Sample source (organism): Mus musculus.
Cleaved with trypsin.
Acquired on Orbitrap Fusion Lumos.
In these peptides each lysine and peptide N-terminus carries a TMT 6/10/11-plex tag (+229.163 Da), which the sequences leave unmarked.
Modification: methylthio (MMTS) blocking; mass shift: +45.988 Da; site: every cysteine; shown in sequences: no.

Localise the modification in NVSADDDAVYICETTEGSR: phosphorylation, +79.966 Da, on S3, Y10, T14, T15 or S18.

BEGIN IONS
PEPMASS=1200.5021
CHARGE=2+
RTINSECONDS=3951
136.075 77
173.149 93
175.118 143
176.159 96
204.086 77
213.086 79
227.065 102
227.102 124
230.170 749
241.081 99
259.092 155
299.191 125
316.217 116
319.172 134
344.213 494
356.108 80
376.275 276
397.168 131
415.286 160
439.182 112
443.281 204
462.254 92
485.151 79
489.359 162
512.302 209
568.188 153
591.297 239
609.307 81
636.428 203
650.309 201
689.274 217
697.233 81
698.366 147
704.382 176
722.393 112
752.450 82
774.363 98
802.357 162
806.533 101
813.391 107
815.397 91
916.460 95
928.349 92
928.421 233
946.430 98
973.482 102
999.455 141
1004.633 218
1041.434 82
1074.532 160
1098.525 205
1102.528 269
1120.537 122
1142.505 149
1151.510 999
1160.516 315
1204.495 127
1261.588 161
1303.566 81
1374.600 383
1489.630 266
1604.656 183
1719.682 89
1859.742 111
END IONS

So it is S3: NVS(ph)ADDDAVYICETTEGSR. Checked against y12 at 1374.600, y13 at 1489.630 and y14 at 1604.656: S3 fits, no fit for Y10. The assignment to S3 agrees with y6 at 650.309, y12 at 1374.600 and y13 at 1489.630, while the assignment to T14 does not. Ion evidence (y6 at 650.309, y12 at 1374.600 and y13 at 1489.630) fits S3, not T15.

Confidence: near certain
Peak annotations:
1151.51: parent-H3PO4^2
230.17: whole tag
344.21: b1
1374.60: y12
1489.63: y13
928.42: b7-H3PO4
512.30: b3-H3PO4
1098.53: b9-H3PO4
443.28: b2
650.31: y6
1604.66: y14
1261.59: b10-H3PO4
415.29: a2
698.37: b5-H3PO4
175.12: y1
999.46: b8-H3PO4
319.17: y3
1204.50: y10
316.22: a1
1859.74: y17-H3PO4
813.39: b6-H3PO4
928.35: y8
1719.68: y15
1041.43: y9
1303.57: y11
136.08: imm Y